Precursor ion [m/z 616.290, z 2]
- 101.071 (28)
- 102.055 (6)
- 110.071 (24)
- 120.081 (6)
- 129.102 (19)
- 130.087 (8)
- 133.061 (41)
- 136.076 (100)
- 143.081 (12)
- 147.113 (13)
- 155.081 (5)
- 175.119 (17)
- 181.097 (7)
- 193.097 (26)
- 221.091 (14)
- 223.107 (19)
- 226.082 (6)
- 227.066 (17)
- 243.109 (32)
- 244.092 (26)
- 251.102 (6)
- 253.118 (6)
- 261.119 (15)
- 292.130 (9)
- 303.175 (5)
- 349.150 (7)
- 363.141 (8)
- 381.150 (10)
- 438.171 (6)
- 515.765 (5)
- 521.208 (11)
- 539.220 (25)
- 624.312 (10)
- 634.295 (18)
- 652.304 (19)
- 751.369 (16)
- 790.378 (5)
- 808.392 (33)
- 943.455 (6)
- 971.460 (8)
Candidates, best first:
#1 NEHGTIVGYQN (99%)
Elemental formula: C52H78N16O19 | Calculated mass: 1230.5629 Da | Specificity: one end was not made by the enzyme | Residues the ladder does not order: N1-E2
Ion assignments:
- 136.076: imm(Y)
- 133.061: y1
- 808.392: b8
- 243.109: y2-H2O
- 101.071: imm(Q)
- 244.092: b2
- 193.097: internal GY-CO
- 539.220: b5
- 110.071: imm(H)
- 652.304: b6
- 634.295: b6-H2O
- 227.066: b2-NH3
- 751.369: b7
- 261.119: y2
- 221.091: internal GY
- 521.208: b5-H2O
- 381.150: b3
- 624.312: a6
- 292.130: internal YQ
- 363.141: b3-H2O
- 971.460: b9
- 349.150: internal GYQ
- 226.082: b2-H2O
- 102.055: imm(E)
- 438.171: b4
- 943.455: a9
- 790.378: b8-H2O

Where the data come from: This sample is of Drosophila melanogaster origin. Protein digestion was performed with trypsin. Measured on Q Exactive (HCD).